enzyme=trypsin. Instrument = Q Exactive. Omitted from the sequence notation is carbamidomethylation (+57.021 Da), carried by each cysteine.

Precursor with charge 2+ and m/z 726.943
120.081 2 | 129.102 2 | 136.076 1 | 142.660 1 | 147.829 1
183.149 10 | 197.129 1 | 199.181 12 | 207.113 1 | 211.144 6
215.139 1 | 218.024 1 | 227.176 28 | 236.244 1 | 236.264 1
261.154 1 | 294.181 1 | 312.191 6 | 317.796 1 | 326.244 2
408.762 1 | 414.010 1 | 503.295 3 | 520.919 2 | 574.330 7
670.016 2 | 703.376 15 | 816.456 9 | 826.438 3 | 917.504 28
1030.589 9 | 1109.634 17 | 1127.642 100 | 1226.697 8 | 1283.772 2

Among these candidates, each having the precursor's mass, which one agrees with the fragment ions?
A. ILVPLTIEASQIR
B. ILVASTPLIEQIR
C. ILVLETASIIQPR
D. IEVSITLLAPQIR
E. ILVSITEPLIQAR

Candidate A. b and y ions that find a matching peak: 9 for A, 4 for B, 4 for C, 0 for D and 4 for E.

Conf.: near certain
Assignments: 1127.64: y10, 917.50: y8, 227.18: b2, 1109.63: y10-H2O, 703.38: y6, 199.18: a2, 183.15: internal-PL-CO, 816.46: y7, 1030.59: y9, 574.33: y5, 312.19: internal-PLT, 211.14: internal-PL, 503.30: y4, 326.24: b3, 294.18: internal-PLT-H2O, 197.13: internal-VP, 215.14: internal-LT